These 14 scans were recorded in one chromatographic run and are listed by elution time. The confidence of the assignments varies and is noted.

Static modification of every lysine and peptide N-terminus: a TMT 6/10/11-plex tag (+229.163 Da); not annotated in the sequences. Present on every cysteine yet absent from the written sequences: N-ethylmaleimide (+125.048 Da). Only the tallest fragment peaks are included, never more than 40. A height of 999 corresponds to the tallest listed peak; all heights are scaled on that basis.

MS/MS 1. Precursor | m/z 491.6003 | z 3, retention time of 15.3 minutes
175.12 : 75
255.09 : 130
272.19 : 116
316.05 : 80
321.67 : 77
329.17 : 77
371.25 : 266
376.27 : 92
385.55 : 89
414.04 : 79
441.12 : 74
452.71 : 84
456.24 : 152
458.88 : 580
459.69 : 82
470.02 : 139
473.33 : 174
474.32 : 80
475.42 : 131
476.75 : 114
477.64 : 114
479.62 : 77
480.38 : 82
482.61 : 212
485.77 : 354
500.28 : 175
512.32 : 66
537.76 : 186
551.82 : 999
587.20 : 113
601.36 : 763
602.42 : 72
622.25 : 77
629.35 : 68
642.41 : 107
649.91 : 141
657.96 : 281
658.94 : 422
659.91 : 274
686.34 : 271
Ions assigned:
175.12: y1
272.19: y2
371.25: y3
500.28: y4
629.35: y5
686.34: y6
473.33: b2
551.82: b7²⁺
601.36: b8²⁺
649.91: b9²⁺
456.24: b2-NH3
642.41: b3-NH3
485.77: precursor-H2O³⁺
Proposed sequence: SRWQGEEVPR (99%)
Formula: C61[13C]4H102N19[15N]O19; Mass error: +3.8 ppm; Matched intensity: 49%; Observed mass: 1471.779 Da

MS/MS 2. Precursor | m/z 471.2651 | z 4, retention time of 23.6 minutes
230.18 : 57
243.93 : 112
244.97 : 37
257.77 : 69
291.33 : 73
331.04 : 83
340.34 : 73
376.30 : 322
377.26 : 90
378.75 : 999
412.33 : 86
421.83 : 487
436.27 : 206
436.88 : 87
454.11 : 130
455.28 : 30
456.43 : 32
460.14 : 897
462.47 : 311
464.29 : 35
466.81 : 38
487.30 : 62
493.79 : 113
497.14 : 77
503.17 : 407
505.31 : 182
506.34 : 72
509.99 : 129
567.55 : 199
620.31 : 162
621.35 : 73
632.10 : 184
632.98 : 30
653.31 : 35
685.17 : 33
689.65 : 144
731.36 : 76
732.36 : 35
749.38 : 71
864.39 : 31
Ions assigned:
376.30: y1
505.31: y2
620.31: y3
749.38: y4
864.39: y5
685.17: y7²⁺
257.77: b2²⁺
436.27: b3²⁺
509.99: b4²⁺
567.55: b5²⁺
378.75: b5³⁺
632.10: b6²⁺
421.83: b6³⁺
689.65: b7²⁺
460.14: b7³⁺
503.17: b8³⁺
487.30: y2-H2O
731.36: y4-H2O
621.35: y3+i
732.36: y4-H2O+i
Proposed sequence: FHKFDEDEK (99%)
Formula: C78[13C]12H135N16[15N]3O24; Mass error: +3.8 ppm; Matched intensity: 75%; Observed mass: 1881.031 Da

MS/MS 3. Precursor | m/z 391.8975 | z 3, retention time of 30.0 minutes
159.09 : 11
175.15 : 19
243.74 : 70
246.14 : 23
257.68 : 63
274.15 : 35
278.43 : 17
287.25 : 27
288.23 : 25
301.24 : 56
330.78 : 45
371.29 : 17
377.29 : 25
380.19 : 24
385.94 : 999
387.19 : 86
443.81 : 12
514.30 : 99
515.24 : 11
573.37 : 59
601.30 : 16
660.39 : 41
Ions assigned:
175.15: y1
287.25: y4²⁺
660.39: y5
330.78: y5²⁺
377.29: b1
514.30: b2
257.68: b2²⁺
601.30: b3
301.24: b3²⁺
385.94: precursor-H2O³⁺
159.09: W immonium
515.24: b2+i
Proposed sequence: FHSWVLR (99%)
Formula: C54[13C]4H85N14[15N]O11; Mass error: +4.2 ppm; Matched intensity: 79%; Observed mass: 1172.671 Da

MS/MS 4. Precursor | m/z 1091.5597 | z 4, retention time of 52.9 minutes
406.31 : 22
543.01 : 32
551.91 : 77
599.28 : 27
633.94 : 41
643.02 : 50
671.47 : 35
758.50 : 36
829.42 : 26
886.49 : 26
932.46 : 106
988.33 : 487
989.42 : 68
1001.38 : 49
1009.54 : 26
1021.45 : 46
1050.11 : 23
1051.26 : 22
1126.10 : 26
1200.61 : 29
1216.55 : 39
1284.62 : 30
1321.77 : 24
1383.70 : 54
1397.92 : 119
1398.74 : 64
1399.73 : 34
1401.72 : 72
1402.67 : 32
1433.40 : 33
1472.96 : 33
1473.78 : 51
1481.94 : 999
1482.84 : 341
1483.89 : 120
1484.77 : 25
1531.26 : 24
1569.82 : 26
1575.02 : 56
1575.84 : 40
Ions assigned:
1216.55: y8
1009.54: y13²⁺
1397.92: y20²⁺
932.46: y20³⁺
1433.40: y21²⁺
1481.94: y22²⁺
1531.26: y23²⁺
671.47: b5
758.50: b6
829.42: b7
886.49: b8
1001.38: b9
1401.72: b13
1569.82: b15
1284.62: b12-H2O
1383.70: b13-H2O
988.33: y7 or y22³⁺
1402.67: b13+i
Proposed sequence: GDTPASAGDTLSVPAPAVQHEDTIKTECPNTNEGK (90%)
Formula: C177[13C]12H303N46[15N]3O66S; Mass error: +4.6 ppm; Matched intensity: 64%; Observed mass: 4362.210 Da

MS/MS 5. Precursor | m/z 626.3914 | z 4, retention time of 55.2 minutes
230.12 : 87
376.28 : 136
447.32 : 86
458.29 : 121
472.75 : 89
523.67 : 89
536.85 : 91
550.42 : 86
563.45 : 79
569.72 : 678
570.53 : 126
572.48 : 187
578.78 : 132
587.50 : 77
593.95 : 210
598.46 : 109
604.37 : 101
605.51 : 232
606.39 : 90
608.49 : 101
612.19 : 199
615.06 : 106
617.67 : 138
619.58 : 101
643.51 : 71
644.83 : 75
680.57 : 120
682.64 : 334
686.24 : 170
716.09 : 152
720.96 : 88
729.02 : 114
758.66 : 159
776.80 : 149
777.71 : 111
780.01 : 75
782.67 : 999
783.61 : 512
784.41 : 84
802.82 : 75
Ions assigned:
376.28: y1
447.32: y2
644.83: y7²⁺
680.57: y8²⁺
716.09: y9²⁺
780.01: y10²⁺
682.64: y12³⁺
458.29: b2
472.75: b4²⁺
536.85: b5²⁺
572.48: b6²⁺
729.02: b9²⁺
686.24: b12³⁺
Proposed sequence: LDKEQAALEKLEAK (99%)
Formula: C101[13C]16H200N22[15N]4O32; Mass error: +5.0 ppm; Matched intensity: 26%; Observed mass: 2501.536 Da

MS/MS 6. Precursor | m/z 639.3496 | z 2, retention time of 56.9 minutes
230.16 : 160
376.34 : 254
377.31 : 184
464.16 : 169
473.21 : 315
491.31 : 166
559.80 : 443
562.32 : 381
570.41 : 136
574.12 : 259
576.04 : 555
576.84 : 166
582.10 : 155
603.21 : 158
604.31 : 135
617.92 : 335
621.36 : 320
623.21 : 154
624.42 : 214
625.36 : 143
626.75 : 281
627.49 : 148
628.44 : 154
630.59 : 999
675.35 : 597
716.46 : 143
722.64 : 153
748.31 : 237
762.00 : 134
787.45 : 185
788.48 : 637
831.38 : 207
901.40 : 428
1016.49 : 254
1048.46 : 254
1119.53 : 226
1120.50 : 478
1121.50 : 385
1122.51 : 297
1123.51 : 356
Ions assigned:
603.21: y4
716.46: y5
787.45: y6
901.40: y7
491.31: b2
562.32: b3
675.35: b4
788.48: b5
1016.49: b6
473.21: b2-H2O or y3-NH3
630.59: precursor-H2O²⁺
Proposed sequence: FNAILCSR (99%)
Formula: C54[13C]4H93N14[15N]O15S; Mass error: +3.6 ppm; Matched intensity: 38%; Observed mass: 1276.685 Da

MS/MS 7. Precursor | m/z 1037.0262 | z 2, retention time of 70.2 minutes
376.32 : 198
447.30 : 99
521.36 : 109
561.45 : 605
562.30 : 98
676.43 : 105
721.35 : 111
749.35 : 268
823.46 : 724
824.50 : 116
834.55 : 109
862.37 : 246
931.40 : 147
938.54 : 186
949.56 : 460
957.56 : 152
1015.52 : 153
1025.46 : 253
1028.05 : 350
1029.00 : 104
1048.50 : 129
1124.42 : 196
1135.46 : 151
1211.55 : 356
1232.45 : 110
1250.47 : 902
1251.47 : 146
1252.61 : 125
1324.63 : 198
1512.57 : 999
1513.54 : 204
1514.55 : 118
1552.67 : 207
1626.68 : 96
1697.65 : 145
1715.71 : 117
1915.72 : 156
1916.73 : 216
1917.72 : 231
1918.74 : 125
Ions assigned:
376.32: y1
447.30: y2
561.45: y3
676.43: y4
823.46: y5
938.54: y6
1025.46: y7
1124.42: y8
1211.55: y9
1324.63: y10
1552.67: y11
1715.71: y12
521.36: b3
749.35: b4
862.37: b5
949.56: b6
1048.50: b7
1135.46: b8
1250.47: b9
1512.57: b11
1626.68: b12
1697.65: b13
931.40: b6-H2O
1232.45: b9-H2O
721.35: a4
834.55: a5
1028.05: precursor-H2O²⁺
562.30: y3+i
824.50: y5+i
1251.47: b9+i
1513.54: b11+i
Proposed sequence: GAYCLSVSDFDNAK (99%)
Formula: C86[13C]8H143N19[15N]2O29S; Mass error: +4.2 ppm; Matched intensity: 86%; Observed mass: 2072.038 Da

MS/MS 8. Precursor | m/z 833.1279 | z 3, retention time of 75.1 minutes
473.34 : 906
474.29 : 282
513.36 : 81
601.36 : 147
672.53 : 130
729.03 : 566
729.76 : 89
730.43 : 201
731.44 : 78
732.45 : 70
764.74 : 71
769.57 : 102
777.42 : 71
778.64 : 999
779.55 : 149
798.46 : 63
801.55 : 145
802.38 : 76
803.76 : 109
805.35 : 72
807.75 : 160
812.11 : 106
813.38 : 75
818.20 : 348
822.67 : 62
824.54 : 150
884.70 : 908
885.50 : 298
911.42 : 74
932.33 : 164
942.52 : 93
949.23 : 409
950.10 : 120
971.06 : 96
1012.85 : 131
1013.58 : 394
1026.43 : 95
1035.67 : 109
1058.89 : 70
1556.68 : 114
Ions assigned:
473.34: y2
601.36: y3
730.43: y4
942.52: y6
513.36: b3
911.42: b7
1026.43: b8
672.53: b11²⁺
729.03: b12²⁺
778.64: b13²⁺
884.70: b15²⁺
949.23: b16²⁺
1012.85: b17²⁺
769.57: b13-H2O²⁺
474.29: y2+i
731.44: y4+i
Proposed sequence: DPAPETADGPYLVIVEQPK (90%)
Formula: C108[13C]8H183N23[15N]2O35; Mass error: +4.0 ppm; Matched intensity: 62%; Observed mass: 2496.362 Da

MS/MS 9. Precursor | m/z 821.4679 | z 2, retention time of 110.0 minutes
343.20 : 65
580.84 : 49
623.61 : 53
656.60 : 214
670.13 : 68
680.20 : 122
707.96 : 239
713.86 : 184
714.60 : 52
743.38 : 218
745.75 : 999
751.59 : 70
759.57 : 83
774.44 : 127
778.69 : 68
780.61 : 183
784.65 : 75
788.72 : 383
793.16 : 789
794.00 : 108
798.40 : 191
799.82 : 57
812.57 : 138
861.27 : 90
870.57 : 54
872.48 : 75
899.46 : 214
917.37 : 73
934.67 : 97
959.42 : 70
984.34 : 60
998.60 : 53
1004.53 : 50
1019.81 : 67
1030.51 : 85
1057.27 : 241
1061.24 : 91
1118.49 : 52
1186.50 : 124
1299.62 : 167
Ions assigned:
743.38: y6
959.42: y8
1186.50: y10
1299.62: y11
343.20: b1
784.65: b5
899.46: b6
998.60: b7
812.57: precursor-H2O²⁺
Proposed sequence: ILNITDVVAACR (90%)
Formula: C69[13C]4H125N18[15N]O21S; Mass error: +5.5 ppm; Matched intensity: 18%; Observed mass: 1640.921 Da

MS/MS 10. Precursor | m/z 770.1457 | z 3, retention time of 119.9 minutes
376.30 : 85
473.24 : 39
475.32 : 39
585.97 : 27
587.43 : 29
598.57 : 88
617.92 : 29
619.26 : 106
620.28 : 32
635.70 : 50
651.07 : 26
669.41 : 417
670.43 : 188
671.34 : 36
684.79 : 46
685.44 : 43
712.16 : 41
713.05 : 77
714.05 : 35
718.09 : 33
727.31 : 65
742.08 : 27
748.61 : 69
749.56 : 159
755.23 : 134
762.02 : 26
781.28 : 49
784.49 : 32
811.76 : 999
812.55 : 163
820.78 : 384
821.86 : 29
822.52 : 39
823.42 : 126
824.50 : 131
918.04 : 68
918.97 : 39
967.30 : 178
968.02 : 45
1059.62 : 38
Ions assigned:
376.30: y1
473.24: y2
669.41: y4
585.97: b9²⁺
820.78: b14²⁺
755.23: b13-H2O²⁺
811.76: b14-H2O²⁺
967.30: b17²⁺ or y17-H2O²⁺
670.43: y4+i
Proposed sequence: QMLSTPGIIVVGTIPVPK (60%); alternatively other (40%)
Observed mass: 2307.415 Da

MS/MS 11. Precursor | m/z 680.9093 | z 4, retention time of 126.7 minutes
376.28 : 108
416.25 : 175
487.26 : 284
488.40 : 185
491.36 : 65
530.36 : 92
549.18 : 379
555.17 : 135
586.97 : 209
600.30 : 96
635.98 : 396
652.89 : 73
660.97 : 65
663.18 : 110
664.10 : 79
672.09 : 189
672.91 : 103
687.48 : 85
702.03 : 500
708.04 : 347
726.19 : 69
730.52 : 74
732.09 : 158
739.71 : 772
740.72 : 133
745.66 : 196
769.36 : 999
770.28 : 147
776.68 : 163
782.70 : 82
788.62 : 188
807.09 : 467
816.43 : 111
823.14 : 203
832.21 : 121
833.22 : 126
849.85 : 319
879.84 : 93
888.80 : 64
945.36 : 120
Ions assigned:
416.25: y3
487.26: y4
600.30: y5
687.48: y6
816.43: y7
945.36: y8
732.09: b11²⁺
788.62: b12²⁺
832.21: b13²⁺
555.17: b13³⁺
888.80: b14²⁺
635.98: b15³⁺
708.04: b17³⁺
745.66: b18³⁺
769.36: b19³⁺
807.09: b20³⁺
849.85: b21³⁺
823.14: b13-H2O²⁺
Proposed sequence: LLPLHHLPAQLLSIEESLALQR (99%)
Formula: C122[13C]4H211N32[15N]O33; Mass error: +4.7 ppm; Matched intensity: 54%; Observed mass: 2719.608 Da

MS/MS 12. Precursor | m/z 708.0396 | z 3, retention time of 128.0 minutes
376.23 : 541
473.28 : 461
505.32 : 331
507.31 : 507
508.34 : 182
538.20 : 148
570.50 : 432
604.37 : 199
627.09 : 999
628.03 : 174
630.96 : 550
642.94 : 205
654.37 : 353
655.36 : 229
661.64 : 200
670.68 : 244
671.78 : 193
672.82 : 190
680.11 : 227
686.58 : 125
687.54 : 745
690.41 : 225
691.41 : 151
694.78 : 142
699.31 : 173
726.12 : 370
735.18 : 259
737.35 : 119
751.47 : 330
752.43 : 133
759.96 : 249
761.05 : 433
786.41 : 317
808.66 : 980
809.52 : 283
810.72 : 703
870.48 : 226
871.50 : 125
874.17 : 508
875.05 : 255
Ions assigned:
376.23: y1
507.31: y2
654.37: y3
870.48: y5
570.50: b7²⁺
627.09: b8²⁺
670.68: b9²⁺
735.18: b10²⁺
808.66: b11²⁺
874.17: b12²⁺
726.12: b10-H2O²⁺
508.34: y2+i
871.50: y5+i
Proposed sequence: NLDCPELISEFMK (90%)
Formula: C89[13C]8H154N18[15N]2O28S2; Mass error: +3.7 ppm; Matched intensity: 43%; Observed mass: 2121.097 Da

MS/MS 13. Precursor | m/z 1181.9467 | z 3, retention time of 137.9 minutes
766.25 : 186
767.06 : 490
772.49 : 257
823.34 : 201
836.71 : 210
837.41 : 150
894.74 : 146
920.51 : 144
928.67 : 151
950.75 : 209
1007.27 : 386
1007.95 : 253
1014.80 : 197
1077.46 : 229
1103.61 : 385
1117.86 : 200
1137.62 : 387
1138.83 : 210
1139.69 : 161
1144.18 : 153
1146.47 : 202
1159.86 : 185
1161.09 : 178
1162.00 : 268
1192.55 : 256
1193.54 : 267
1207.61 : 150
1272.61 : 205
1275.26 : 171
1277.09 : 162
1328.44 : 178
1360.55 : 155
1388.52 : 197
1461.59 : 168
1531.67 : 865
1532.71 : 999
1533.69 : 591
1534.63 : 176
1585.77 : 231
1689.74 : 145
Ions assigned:
1531.67: y11
766.25: y11²⁺
772.49: b6
1077.46: b9
1192.55: b10
1360.55: b12
1461.59: b13
1689.74: b14
950.75: b16²⁺
1007.27: b17²⁺
Proposed sequence: SSTPAVFASDPATCPIIPGCETTIEISK (90%)
Formula: C151[13C]8H253N33[15N]2O51S2; Mass error: +7.1 ppm; Matched intensity: 27%; Observed mass: 3542.818 Da

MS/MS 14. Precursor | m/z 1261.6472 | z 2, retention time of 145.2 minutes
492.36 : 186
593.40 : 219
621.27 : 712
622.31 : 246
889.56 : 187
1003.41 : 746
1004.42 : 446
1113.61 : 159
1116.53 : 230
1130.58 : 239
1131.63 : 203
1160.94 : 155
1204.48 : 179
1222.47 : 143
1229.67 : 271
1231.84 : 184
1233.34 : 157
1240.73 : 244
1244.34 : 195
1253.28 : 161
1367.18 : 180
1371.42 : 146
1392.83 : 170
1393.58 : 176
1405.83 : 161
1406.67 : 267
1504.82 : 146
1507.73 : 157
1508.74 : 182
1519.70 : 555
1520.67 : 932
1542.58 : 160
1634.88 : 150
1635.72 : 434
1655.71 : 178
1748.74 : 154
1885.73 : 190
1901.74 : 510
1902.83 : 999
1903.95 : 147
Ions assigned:
1130.58: y10
1406.67: y12
1519.70: y13
1634.88: y14
1901.74: y17
492.36: b2
621.27: b3
1003.41: b7
1116.53: b8
1113.61: y10-NH3
593.40: a3
622.31: b3+i
1004.42: b7+i
1131.63: y10+i
Proposed sequence: DFEPGIDIFENIQNAINTSR (90%)
Formula: C108[13C]4H173N28[15N]O37; Mass error: +5.8 ppm; Matched intensity: 43%; Observed mass: 2521.280 Da

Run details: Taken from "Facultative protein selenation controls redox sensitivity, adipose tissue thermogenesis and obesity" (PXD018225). The specimen is from Mus musculus. Digest: trypsin. The peptide ions were fragmented by CID; the mass spectrometer was LTQ Orbitrap Velos. Expect fragment mass errors of up to 0.5 m/z.